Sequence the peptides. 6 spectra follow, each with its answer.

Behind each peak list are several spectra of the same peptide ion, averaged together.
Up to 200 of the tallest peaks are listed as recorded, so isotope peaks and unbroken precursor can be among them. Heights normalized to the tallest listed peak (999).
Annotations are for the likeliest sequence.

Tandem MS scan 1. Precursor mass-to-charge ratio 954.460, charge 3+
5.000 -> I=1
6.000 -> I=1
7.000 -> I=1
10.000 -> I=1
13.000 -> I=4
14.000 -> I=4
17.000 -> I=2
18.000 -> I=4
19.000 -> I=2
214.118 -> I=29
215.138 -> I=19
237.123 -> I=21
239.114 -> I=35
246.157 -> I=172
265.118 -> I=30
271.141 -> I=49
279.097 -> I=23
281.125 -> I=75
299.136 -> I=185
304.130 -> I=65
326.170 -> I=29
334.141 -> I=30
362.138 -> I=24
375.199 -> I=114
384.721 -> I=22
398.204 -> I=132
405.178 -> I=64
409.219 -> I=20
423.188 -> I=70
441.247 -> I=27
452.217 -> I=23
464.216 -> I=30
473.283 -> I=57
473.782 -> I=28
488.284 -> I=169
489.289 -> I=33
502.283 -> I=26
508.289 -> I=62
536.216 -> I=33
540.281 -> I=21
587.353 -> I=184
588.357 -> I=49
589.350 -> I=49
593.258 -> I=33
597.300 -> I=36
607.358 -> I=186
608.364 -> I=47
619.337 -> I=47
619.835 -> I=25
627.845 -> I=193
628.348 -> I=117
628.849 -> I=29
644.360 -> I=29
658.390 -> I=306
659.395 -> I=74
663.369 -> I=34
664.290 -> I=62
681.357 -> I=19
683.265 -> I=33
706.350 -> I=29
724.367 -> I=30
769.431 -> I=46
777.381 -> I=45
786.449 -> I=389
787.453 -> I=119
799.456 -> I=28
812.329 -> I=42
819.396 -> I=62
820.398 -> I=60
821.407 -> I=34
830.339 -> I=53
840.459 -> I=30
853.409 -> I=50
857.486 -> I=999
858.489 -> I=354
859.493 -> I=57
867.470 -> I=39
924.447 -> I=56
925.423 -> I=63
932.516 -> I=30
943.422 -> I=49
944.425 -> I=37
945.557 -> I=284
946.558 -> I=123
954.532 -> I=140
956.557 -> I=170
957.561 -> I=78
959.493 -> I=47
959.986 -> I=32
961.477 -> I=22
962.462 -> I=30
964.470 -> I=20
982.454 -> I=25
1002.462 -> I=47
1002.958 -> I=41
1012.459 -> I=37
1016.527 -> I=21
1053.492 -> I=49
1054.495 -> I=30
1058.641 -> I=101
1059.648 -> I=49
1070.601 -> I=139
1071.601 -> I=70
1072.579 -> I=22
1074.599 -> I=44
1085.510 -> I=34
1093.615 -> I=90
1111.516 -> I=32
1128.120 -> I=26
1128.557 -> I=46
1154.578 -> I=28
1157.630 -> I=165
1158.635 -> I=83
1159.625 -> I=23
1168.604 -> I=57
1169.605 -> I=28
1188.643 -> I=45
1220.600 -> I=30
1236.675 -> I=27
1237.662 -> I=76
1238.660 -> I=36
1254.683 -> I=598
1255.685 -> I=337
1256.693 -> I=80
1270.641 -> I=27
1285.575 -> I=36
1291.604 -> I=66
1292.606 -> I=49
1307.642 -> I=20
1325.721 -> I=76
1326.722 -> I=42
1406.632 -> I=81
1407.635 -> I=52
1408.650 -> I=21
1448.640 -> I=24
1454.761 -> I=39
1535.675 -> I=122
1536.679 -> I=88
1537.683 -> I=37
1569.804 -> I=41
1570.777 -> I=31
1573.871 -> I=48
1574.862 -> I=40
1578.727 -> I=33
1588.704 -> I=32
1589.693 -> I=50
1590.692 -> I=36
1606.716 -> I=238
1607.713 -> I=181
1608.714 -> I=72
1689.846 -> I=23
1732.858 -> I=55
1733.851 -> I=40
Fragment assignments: 246.157 [y2], 375.199 [y3], 488.284 [y4], 587.353 [y5], 658.390 [y6], 786.449 [y7], 857.486 [y8], 956.557 [y9], 1070.601 [y10], 1157.630 [y11], 1254.683 [y12], 627.845 [y12 2+], 1325.721 [y13], 663.369 [y13 2+], 1454.761 [y14], 1569.804 [y15], 1732.858 [y16], 1016.527 [y18 2+], 1154.578 [y20 2+], 423.188 [b4], 830.339 [b7], 943.422 [b8], 384.721 [y7-H2O 2+], 840.459 [y8-NH3], 1236.675 [y12-H2O], 1237.662 [y12-NH3], 619.337 [y12-NH3 2+], 304.130 [b3-H2O], 405.178 [b4-H2O], 536.216 [b5-H2O], 812.329 [b7-H2O], 925.423 [b8-H2O], 1111.516 [b9-H2O], 1589.693 [b13-H2O], 214.118 [int. NV], 237.123 [int. YT-CO], 265.118 [int. YT], 271.141 [int. AQA], 279.097 [int. YD], 281.125 [int. PSN-H2O], 299.136 [int. PSN], 362.138 [int. TME], 398.204 [int. PSNV], 597.300 [int. PSNVAQ], 489.289 [y4 iso1], 588.357 [y5 iso1], 619.835 [y12-NH3 2+ iso1], 628.348 [y12 2+ iso1], 628.849 [y12 2+ iso2], 659.395 [y6 iso1], 787.453 [y7 iso1], 858.489 [y8 iso1], 859.493 [y8 iso2], 944.425 [b8 iso1], 957.561 [y9 iso1], 1071.601 [y10 iso1], 1158.635 [y11 iso1], 1159.625 [y11 iso2], 1238.660 [y12-NH3 iso1], 1255.685 [y12 iso1], 1256.693 [y12 iso2], 1326.722 [y13 iso1], 1590.692 [b13-H2O iso1], 1733.851 [y16 iso1]
Possible identities:
  ASYTMEFLK[Carboxymethyl]YDEAPSNVAQAVIEAR (confidence 99%)
Theoretical neutral mass: 2860.3589 Da | Source protein: Elongation factor G (fusA, P0A6M8) | Stretches of unproven order: A1-T4, E6-F7, A24-R25

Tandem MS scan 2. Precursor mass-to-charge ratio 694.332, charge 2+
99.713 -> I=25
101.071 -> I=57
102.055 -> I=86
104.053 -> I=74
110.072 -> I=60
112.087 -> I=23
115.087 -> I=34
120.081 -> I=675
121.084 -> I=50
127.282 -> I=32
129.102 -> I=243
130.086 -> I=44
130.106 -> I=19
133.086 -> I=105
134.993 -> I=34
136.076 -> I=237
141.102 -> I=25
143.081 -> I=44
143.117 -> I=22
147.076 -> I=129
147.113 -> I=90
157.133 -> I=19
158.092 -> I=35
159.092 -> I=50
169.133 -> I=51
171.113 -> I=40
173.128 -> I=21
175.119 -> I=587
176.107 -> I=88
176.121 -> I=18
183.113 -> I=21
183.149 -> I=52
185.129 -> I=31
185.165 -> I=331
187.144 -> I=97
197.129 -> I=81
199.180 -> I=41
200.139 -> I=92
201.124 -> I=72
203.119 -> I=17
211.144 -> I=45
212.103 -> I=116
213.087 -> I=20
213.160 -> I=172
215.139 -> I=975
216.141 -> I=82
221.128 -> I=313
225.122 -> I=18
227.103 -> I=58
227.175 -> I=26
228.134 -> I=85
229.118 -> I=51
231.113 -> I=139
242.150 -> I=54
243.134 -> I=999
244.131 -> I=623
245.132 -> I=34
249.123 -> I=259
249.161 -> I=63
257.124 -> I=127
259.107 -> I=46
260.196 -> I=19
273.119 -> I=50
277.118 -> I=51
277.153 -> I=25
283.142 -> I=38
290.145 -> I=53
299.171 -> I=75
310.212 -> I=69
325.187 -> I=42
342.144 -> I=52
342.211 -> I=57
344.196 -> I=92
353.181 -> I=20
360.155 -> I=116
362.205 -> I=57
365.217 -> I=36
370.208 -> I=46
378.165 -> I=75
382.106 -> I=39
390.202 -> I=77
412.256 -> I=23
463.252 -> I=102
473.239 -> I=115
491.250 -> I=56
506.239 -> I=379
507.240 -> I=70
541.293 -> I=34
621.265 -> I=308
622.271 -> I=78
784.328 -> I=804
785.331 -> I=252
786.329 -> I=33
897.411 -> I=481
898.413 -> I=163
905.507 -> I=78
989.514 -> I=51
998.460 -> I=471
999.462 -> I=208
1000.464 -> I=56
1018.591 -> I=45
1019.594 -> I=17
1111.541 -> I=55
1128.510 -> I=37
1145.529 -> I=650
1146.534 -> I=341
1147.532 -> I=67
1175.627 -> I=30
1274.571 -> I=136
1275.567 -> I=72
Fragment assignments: 175.119 [y1], 290.145 [y2], 506.239 [y4], 621.265 [y5], 784.328 [y6], 897.411 [y7], 998.460 [y8], 1145.529 [y9], 1274.571 [y10], 243.134 [b2], 390.202 [b3], 491.250 [b4], 158.092 [y1-NH3], 273.119 [y2-NH3], 1128.510 [y9-NH3], 225.122 [b2-H2O], 473.239 [b4-H2O], 215.139 [a2], 362.205 [a3], 463.252 [a4], 201.124 [int. LD-CO], 221.128 [int. FT-CO], 229.118 [int. LD], 231.113 [int. FT-H2O], 249.123 [int. FT], 249.161 [int. LY-CO], 259.107 [int. EF-H2O], 277.118 [int. EF], 277.153 [int. LY], 360.155 [int. EFT-H2O], 378.165 [int. EFT], 382.106 [int. YDC], 102.055 [Imm-E], 112.087 [Imm-R-NH3], 120.081 [Imm-F], 136.076 [Imm-Y], 121.084 [Imm-F iso1], 176.121 [y1 iso1], 216.141 [a2 iso1], 507.240 [y4 iso1], 622.271 [y5 iso1], 785.331 [y6 iso1], 786.329 [y6 iso2], 898.413 [y7 iso1], 999.462 [y8 iso1], 1000.464 [y8 iso2], 1146.534 [y9 iso1], 1147.532 [y9 iso2], 1275.567 [y10 iso1]
Possible identities:
  IEFTLYDCLDR (confidence 99%)
Theoretical neutral mass: 1386.6490 Da | Source protein: Threonine--tRNA ligase (thrS, P0A8M3) | Stretches of unproven order: C8-L9

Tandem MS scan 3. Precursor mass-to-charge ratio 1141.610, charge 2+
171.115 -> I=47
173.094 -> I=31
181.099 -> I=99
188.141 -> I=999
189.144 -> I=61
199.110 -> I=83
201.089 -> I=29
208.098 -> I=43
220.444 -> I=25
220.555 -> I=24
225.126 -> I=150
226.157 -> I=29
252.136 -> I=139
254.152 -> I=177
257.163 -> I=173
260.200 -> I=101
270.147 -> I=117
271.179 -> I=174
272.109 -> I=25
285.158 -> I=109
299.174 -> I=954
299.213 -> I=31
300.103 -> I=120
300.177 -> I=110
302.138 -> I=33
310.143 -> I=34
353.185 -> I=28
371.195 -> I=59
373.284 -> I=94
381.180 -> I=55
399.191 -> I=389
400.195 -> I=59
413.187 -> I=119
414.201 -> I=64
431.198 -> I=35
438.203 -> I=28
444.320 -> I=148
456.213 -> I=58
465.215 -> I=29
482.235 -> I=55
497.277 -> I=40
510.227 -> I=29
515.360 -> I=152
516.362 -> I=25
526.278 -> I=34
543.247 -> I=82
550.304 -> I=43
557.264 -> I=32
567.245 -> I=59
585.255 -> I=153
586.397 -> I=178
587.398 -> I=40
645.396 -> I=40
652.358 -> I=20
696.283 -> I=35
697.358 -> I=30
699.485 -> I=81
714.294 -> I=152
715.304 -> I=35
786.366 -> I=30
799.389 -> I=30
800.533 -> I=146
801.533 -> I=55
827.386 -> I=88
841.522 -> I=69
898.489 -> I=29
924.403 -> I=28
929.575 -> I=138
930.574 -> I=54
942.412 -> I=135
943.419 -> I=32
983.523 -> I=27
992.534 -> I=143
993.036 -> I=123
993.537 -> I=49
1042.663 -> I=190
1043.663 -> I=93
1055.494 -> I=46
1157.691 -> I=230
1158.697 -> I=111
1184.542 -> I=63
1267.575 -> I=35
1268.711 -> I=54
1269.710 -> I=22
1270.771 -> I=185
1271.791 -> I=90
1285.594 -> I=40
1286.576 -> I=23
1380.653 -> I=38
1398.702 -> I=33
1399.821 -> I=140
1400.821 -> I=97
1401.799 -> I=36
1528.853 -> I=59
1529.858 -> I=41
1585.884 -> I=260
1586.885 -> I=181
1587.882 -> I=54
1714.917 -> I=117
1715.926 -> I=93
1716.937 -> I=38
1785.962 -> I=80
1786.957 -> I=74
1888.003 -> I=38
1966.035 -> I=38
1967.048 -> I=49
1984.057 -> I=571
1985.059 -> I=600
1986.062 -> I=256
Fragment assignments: 260.200 [y2], 373.284 [y3], 444.320 [y4], 515.360 [y5], 586.397 [y6], 699.485 [y7], 800.533 [y8], 929.575 [y9], 1042.663 [y10], 1157.691 [y11], 1270.771 [y12], 1399.821 [y13], 1528.853 [y14], 1585.884 [y15], 1714.917 [y16], 1785.962 [y17], 1984.057 [y19], 992.534 [y19 2+], 171.115 [b1], 299.174 [b2], 497.277 [b4], 697.358 [b6], 1966.035 [y19-H2O], 983.523 [y19-H2O 2+], 550.304 [b5-H2O], 271.179 [a2], 173.094 [int. TA], 181.099 [int. PT-H2O], 199.110 [int. PT], 201.089 [int. AE], 252.136 [int. PTA-H2O], 270.147 [int. PTA], 302.138 [int. TAE], 399.191 [int. PTAE], 456.213 [int. PTAEG], 585.255 [int. PTAEGE], 300.177 [b2 iso1], 400.195 [int. PTAE iso1], 516.362 [y5 iso1], 587.398 [y6 iso1], 801.533 [y8 iso1], 930.574 [y9 iso1], 993.036 [y19 2+ iso1], 993.537 [y19 2+ iso2], 1043.663 [y10 iso1], 1158.697 [y11 iso1], 1271.791 [y12 iso1], 1400.821 [y13 iso1], 1529.858 [y14 iso1], 1586.885 [y15 iso1], 1587.882 [y15 iso2], 1715.926 [y16 iso1], 1716.937 [y16 iso2], 1786.957 [y17 iso1], 1967.048 [y19-H2O iso1], 1985.059 [y19 iso1], 1986.062 [y19 iso2]
Possible identities:
  [Carbamidomethyl]-IQPTAEGEELDLETLAAALLK (confidence 99%)
Theoretical neutral mass: 2281.2053 Da | Source protein: ATP-dependent RNA helicase DeaD (deaD, P0A9P6) | Stretches of unproven order: P3-T4, L20-K21

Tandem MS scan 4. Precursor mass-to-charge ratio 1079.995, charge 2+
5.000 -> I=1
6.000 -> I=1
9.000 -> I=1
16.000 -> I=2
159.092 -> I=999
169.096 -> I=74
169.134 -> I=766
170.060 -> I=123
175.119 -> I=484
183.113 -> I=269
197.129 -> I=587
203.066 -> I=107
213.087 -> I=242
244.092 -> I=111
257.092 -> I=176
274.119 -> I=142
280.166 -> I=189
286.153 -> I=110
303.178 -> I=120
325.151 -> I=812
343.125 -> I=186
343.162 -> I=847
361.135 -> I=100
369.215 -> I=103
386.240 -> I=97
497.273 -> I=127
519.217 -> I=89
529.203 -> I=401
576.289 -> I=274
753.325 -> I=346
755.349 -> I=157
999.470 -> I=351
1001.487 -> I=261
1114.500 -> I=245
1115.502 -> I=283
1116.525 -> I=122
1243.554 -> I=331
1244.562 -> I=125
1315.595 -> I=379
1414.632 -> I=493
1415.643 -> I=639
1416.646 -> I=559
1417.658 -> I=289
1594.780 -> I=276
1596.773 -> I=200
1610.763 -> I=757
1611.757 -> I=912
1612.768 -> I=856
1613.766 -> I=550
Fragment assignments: 175.119 [y1], 303.178 [y2], 576.289 [y4], 755.349 [y5], 1001.487 [y7], 274.119 [b2], 286.153 [y2-NH3], 1594.780 [y13-H2O], 529.203 [b5-H2O], 361.135 [int. SDGT], 369.215 [int. PVTA], 497.273 [int. PVTAQ], 159.092 [Imm-W]
Possible identities:
  WSDGTPVTAQDFVY[Oxidation]SWQR (confidence 90%)
Theoretical neutral mass: 2157.9756 Da | Source protein: Periplasmic oligopeptide-binding protein OppA (oppA, P23843) | Stretches of unproven order: W1-S2, D3-D11, F12-V13, S15-W16

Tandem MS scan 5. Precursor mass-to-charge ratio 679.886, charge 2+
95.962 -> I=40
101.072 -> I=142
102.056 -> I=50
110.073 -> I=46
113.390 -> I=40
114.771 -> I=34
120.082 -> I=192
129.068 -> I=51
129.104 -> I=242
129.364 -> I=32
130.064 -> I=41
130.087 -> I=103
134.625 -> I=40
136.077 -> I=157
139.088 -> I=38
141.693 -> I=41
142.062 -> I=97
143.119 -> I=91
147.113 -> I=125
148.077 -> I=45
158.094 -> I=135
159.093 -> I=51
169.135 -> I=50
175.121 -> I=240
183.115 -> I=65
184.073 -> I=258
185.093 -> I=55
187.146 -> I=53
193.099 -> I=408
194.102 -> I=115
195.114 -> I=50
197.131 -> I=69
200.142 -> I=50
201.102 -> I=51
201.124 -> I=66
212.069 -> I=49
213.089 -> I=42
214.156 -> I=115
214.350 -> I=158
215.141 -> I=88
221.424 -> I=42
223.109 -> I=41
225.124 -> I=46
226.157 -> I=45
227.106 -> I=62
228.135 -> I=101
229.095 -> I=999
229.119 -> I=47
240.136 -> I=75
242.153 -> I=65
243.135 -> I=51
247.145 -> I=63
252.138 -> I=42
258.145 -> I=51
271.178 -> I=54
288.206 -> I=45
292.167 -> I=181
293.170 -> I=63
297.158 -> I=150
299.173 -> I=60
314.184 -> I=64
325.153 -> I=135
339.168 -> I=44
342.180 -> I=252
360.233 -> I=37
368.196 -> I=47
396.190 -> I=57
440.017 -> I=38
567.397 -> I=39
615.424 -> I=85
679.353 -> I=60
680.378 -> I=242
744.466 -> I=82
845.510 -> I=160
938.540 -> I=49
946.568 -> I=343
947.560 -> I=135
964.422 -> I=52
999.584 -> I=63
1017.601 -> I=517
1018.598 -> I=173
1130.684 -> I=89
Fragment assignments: 175.121 [y1], 288.206 [y2], 615.424 [y5], 744.466 [y6], 845.510 [y7], 946.568 [y8], 1017.601 [y9], 1130.684 [y10], 229.095 [b2], 342.180 [b3], 158.094 [y1-NH3], 271.178 [y2-NH3], 999.584 [y9-H2O], 212.069 [b2-NH3], 325.153 [b3-NH3], 396.190 [b4-NH3], 201.102 [a2], 314.184 [a3], 187.146 [int. TL-CO], 197.131 [int. TL-H2O], 200.142 [int. NI-CO], 215.141 [int. TL], 228.135 [int. NI], 299.173 [int. NIA], 102.056 [Imm-E], 947.560 [y8 iso1], 1018.598 [y9 iso1]
Possible identities:
  [Carbamidomethyl]-GNIATTETLLIR (confidence 99%)
Theoretical neutral mass: 1357.7565 Da | Source protein: Fructose-1,6-bisphosphatase 1 class 2 (glpX, P0A9C9) | Stretches of unproven order: G1-N2, T8-L10

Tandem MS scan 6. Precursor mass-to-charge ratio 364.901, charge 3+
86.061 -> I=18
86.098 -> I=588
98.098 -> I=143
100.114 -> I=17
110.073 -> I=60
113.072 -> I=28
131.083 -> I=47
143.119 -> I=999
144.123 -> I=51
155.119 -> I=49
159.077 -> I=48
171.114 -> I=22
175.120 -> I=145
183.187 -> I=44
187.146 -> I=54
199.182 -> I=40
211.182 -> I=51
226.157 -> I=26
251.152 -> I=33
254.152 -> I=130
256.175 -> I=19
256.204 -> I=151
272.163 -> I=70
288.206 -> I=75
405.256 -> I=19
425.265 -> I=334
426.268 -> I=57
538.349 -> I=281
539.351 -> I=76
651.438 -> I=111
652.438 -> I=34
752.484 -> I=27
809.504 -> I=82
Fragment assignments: 175.120 [y1], 288.206 [y2], 425.265 [y3], 538.349 [y4], 651.438 [y5], 752.484 [y6], 809.504 [y7], 405.256 [y7 2+], 171.114 [b1], 143.119 [a1], 256.204 [a2], 131.083 [int. GT-CO], 159.077 [int. GT], 251.152 [int. IH], 254.152 [int. LGT-H2O], 272.163 [int. LGT], 86.098 [Imm-L/I], 110.073 [Imm-H], 144.123 [a1 iso1], 426.268 [y3 iso1], 539.351 [y4 iso1], 652.438 [y5 iso1]
Possible identities:
  [Carbamidomethyl]-LLGTLIHLR (confidence 99%)
Theoretical neutral mass: 1091.6815 Da | Source protein: UvrABC system protein A (uvrA, P0A698) | Stretches of unproven order: none

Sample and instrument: organism=Escherichia coli. Fragmentation technique: HCD.